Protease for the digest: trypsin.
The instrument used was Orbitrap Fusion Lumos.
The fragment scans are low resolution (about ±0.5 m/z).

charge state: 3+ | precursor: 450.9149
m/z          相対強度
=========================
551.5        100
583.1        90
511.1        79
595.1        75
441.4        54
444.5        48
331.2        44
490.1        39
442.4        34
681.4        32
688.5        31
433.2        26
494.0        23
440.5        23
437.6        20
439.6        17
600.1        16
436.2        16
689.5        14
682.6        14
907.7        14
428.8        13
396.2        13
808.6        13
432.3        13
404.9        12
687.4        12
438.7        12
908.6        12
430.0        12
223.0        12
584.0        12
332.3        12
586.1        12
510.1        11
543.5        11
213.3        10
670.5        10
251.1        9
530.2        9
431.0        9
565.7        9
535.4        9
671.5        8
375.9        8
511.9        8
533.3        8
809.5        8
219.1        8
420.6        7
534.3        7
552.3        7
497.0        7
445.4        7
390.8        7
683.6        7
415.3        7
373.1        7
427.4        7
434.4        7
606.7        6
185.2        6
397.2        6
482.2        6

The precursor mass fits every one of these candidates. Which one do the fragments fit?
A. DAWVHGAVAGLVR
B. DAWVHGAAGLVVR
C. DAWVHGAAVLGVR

Select C (DAWVHGAAVLGVR). Matched b and y ion counts: 7 for A, 8 for B and 12 for C.

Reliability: 99%
Ions assigned: y4^2 = 223.0; y3 = 331.2; b3 = 373.1; b8^2 = 404.9; y4-NH3 = 427.4; y9^2 = 440.5; y4 = 444.5; y4 iso1 = 445.4; y10^2 = 490.1; b10^2 = 511.1; y5 = 543.5; y11^2 = 583.1; b8 = 808.6; b8 iso1 = 809.5; b9 = 907.7